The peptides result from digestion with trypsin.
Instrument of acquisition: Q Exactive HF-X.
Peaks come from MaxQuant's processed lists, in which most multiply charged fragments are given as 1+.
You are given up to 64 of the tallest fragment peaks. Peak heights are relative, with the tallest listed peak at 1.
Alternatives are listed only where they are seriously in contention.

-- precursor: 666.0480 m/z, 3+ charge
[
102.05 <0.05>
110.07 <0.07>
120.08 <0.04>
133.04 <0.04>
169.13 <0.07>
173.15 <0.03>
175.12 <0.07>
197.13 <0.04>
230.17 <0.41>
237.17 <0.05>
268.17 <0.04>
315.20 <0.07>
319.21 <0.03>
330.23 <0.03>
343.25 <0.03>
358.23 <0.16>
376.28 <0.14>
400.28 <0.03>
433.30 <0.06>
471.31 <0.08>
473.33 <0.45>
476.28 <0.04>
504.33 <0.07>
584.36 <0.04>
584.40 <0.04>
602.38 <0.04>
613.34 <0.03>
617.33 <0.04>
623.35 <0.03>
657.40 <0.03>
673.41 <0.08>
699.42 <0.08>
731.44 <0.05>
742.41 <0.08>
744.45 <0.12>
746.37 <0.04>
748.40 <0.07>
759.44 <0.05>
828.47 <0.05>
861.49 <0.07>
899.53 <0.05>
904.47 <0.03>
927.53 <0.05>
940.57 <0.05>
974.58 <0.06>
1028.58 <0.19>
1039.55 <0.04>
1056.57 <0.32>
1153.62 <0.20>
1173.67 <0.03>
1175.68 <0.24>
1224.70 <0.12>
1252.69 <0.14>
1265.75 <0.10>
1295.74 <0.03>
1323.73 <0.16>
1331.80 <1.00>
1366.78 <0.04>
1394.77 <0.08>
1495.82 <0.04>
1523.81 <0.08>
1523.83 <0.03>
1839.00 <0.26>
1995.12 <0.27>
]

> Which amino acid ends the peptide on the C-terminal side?
K, lysine.

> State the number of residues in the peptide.
Residues: 14.

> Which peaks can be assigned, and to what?
y1 +K[TMT6plex] (376.28), y2 +P (473.33), y2++ (237.17), y3 +E (602.38), y4 +A (673.41), y5 +A (744.45), y7 +PV (940.57), b4 (759.44), b6 +PA (927.53), b7 +E (1056.57), b8 +P (1153.62), b9 +V (1252.69), b10 +A (1323.73), b11 +A (1394.77), b12 +E (1523.81), y3-H2O (584.36), b4-NH3 (742.41), b7-NH3 (1039.55), a4 (731.44), a6 (899.53), a7 (1028.58), a9 (1224.70), a11 (1366.78), a12 (1495.82), int. PVA (268.17), imm E (102.05), intact tag (230.17)

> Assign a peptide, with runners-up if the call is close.
[TMT6plex]-MLREPAEPVAAEPK[TMT6plex] (99%)

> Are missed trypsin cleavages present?
1; cleavage was missed after R3.

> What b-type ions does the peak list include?
b4, b6, b7, b8, b9, b10, b11 and b12.

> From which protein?
PDZ and LIM domain protein 4 (PDLIM4, P50479), residues 193 to 206.